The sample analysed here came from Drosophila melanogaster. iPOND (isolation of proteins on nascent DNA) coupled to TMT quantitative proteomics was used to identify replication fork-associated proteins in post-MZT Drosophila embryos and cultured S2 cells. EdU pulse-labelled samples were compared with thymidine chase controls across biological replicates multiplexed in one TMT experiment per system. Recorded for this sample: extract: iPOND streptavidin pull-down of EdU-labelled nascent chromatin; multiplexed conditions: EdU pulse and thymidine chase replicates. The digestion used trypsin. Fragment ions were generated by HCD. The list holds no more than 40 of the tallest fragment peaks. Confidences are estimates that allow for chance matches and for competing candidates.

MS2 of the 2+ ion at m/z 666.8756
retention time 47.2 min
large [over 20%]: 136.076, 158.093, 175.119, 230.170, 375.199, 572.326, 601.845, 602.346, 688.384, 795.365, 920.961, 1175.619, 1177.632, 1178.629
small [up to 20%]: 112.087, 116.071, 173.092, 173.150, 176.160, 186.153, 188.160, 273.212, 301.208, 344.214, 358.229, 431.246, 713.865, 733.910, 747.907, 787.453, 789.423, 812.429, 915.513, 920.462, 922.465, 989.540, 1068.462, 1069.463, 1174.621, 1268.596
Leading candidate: (+229.16)-NSLGSVQATAR (0.99)
Modified residues: a TMT 6/10/11-plex tag on the N-terminus | Monoisotopic mass: 1331.7360 Da | Cleavages seen: 7 of 10 | Measured neutral mass: 1331.737 Da
Peak labels: {"imm R-NH3": 112.087, "y1-NH3+": 158.093, "y1+": 175.119, "intact tag": 230.170, "b1+": 344.214, "b2+": 431.246, "b5+": 688.384, "b6+": 787.453, "y8+": 789.423, "b7+": 915.513, "y10+": 989.540}